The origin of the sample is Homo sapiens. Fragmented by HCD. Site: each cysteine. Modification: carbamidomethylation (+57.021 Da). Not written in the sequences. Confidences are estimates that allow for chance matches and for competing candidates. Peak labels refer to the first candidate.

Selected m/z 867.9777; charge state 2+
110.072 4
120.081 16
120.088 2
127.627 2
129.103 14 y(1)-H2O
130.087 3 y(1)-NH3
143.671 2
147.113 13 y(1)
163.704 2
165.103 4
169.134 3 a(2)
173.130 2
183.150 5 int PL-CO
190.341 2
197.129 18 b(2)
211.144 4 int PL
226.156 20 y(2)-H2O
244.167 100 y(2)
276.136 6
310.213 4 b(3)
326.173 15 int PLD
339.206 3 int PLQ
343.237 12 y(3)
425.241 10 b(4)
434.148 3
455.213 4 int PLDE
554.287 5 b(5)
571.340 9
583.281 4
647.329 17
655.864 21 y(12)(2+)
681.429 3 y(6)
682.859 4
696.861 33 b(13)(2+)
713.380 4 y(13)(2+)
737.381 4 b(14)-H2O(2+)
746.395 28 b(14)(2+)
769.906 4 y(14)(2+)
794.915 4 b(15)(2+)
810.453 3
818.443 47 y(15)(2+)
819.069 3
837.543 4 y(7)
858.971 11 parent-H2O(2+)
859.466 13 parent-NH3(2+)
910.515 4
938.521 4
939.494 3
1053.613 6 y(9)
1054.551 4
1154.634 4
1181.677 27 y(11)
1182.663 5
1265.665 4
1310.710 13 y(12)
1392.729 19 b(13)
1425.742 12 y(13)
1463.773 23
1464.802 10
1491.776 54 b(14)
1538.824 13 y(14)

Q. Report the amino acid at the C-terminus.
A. Residue: lysine (K).

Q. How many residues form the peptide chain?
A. It has 16 residues.

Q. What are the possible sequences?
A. {"VPLDEGASERPLQVPK": "near certain, 99%"}

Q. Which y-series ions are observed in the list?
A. y1, y2, y3, y6, y7, y9, y11, y12, y13, y14 and y15.

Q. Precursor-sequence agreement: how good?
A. Calculation gives m/z 867.9729, hence an error of +5.6 ppm.